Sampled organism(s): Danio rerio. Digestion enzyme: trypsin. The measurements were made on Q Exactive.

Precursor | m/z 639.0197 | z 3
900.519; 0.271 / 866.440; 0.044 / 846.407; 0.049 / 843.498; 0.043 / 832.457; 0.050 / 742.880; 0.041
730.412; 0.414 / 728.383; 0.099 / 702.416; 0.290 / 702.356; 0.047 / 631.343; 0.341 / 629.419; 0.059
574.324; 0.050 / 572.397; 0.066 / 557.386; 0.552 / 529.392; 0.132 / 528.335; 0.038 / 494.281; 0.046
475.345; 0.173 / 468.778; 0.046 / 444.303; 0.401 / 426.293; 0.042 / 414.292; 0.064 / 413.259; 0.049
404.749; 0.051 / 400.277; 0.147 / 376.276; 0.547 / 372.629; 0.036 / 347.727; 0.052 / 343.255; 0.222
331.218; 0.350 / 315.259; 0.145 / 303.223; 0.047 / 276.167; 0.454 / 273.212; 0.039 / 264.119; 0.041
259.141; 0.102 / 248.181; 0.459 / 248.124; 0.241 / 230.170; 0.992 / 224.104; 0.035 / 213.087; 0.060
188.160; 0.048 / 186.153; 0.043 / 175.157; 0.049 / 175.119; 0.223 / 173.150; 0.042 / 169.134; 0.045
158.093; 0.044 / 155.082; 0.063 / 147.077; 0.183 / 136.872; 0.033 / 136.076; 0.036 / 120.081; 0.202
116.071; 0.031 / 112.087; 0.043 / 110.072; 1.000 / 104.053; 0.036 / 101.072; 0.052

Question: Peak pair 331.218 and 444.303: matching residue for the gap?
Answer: Difference 113.085, in line with leucine or isoleucine (L/I) (residue mass 113.084).

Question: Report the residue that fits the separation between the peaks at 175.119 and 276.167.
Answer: The gap equals 101.048 and corresponds to threonine (T), which has a residue mass of 101.048.

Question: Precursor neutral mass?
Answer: Multiplying (m/z − 1.00728) by 3 gives a neutral mass of 1914.037 Da.

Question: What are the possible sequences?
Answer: (tmt)-TLIHNQFLNTLDTR (confidence 0.99)

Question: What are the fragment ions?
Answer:
101.07: Imm-Q
110.07: Imm-H
112.09: Imm-R-NH3
120.08: Imm-F
158.09: y_1-NH3
175.12: y_1
230.17: cleaved tag
259.14: y_2-NH3
276.17: y_2
303.22: a_1
331.22: b_1
347.73: b_4++
404.75: b_5++
426.29: b_2-H2O
444.30: b_2
468.78: b_6++
529.39: a_3
557.39: b_3
832.46: y_7

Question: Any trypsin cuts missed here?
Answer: No missed cleavages.

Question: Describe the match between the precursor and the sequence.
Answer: theoretical_mz=639.0248; error=-8.0 ppm.

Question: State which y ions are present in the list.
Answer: y1, y2 and y7.